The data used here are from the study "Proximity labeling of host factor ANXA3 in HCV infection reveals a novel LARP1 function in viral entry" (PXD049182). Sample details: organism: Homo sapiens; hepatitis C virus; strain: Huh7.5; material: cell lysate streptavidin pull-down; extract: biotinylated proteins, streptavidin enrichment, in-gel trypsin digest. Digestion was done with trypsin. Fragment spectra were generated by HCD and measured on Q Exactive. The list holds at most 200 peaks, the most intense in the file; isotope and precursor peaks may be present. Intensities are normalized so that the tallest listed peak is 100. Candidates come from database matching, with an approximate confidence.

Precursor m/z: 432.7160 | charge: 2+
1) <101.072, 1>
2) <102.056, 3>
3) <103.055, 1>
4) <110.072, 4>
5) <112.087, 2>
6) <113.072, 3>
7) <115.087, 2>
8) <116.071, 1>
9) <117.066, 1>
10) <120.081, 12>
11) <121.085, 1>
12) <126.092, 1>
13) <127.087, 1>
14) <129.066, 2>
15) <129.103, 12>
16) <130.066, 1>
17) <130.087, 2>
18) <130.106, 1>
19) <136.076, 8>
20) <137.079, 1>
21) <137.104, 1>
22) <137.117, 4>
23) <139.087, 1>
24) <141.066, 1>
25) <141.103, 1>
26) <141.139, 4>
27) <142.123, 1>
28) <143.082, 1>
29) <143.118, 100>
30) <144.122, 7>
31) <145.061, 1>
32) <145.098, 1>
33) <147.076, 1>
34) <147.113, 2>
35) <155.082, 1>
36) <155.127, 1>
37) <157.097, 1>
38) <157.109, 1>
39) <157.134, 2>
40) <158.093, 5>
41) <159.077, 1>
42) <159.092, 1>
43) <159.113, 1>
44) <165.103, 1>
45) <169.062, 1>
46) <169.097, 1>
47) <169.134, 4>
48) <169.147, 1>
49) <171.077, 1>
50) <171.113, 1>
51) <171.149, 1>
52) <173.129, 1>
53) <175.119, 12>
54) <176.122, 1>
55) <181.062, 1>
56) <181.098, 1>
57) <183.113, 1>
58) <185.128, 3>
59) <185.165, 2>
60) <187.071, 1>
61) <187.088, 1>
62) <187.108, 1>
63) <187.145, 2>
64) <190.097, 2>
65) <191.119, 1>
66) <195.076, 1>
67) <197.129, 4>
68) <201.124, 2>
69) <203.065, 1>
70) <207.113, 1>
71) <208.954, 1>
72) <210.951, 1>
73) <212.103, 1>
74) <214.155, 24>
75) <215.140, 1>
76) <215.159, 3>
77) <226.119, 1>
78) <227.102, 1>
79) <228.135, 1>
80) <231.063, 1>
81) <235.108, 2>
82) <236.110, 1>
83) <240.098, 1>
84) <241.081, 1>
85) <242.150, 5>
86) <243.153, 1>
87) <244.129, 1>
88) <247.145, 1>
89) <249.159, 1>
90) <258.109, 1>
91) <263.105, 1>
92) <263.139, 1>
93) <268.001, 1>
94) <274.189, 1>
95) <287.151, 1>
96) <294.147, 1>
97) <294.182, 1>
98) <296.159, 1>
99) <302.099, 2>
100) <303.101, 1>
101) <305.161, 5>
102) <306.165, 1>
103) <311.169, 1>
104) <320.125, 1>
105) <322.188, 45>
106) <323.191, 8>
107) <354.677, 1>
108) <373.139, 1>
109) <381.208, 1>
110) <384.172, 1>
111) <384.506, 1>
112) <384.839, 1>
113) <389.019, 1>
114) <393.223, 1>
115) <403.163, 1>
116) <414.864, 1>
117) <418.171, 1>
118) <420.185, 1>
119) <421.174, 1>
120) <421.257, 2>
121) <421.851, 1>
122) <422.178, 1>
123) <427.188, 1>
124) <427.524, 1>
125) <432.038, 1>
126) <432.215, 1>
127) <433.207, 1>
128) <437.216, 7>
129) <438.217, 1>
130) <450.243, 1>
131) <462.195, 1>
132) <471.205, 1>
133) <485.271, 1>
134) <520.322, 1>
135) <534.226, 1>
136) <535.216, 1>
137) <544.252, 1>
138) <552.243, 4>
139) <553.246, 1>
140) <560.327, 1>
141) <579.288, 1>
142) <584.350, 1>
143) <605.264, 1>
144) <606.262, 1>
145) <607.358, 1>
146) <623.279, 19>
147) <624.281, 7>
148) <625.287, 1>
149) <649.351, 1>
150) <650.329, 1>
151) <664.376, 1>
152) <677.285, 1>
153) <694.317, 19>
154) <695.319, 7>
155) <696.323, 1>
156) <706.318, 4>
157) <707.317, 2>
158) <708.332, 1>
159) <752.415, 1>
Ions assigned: internal-AG-CO (101.072), Imm-E (102.056), Imm-H (110.072), internal-AG (129.066), a2 (143.118), a2 isotope (144.122), internal-GE-CO (159.077), internal-GE-H2O (169.062), b2 (171.113), y1 (185.128), internal-GE (187.071), a3 (214.155), a3 isotope (215.159), internal-VAG (228.135), internal-AGE-H2O (240.098), b3 (242.150), b3 isotope (243.153), internal-AGE (258.109), y3-NH3 (420.185), y3 (437.216), y3 isotope (438.217), y5-H2O (605.264), y5 (623.279), y5 isotope (624.281), y5 2nd isotope (625.287), y6-NH3 (677.285), y6 (694.317), y6 isotope (695.319), y6 2nd isotope (696.323)
Proposed sequence: AVAGEHDR[Label:13C(6)15N(4)] (tentative, 60%); alternatively AVAGEDHR[Label:13C(6)15N(4)] (speculative, 25%)
Two adjacent residues could be the other way round.
Precursor neutral mass: 863.417 Da